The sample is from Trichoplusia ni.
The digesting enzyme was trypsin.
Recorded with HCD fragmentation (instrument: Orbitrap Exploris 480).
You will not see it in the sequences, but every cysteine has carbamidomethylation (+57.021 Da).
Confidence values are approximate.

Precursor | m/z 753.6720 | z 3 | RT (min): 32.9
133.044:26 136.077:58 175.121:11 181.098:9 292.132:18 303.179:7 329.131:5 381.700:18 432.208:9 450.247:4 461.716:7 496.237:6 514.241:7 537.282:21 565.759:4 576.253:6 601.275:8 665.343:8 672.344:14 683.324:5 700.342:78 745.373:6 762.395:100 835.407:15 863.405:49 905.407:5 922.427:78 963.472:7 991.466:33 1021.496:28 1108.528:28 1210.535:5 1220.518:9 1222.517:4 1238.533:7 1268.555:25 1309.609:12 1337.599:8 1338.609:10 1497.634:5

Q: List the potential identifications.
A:
1) NARGDSVYQCSVCPQSFQR (prob. 0.99)

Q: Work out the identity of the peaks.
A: 133.044 imm C(cam), 136.077 imm Y, 175.121 y1, 292.132 b6-18^2, 303.179 y2, 381.700 y6^2, 432.208 b8^2, 450.247 y3, 461.716 y7^2, 496.237 b9^2, 514.241 b5, 537.282 y4, 576.253 b10^2, 601.275 b6, 665.343 y5, 672.344 a7, 700.342 b7, 745.373 y6-17, 762.395 y6, 835.407 a8, 863.405 b8, 905.407 y7-17, 922.427 y7, 963.472 a9, 991.466 b9, 1021.496 y8, 1108.528 y9, 1210.535 a11, 1220.518 b11-18, 1238.533 b11, 1268.555 y10, 1309.609 a12, 1337.599 b12, 1338.609 b12+i, 1497.634 b13

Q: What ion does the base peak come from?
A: The m/z 762.395 peak is y6, meaning the last 6 residues (PQSFQR), charge 1+.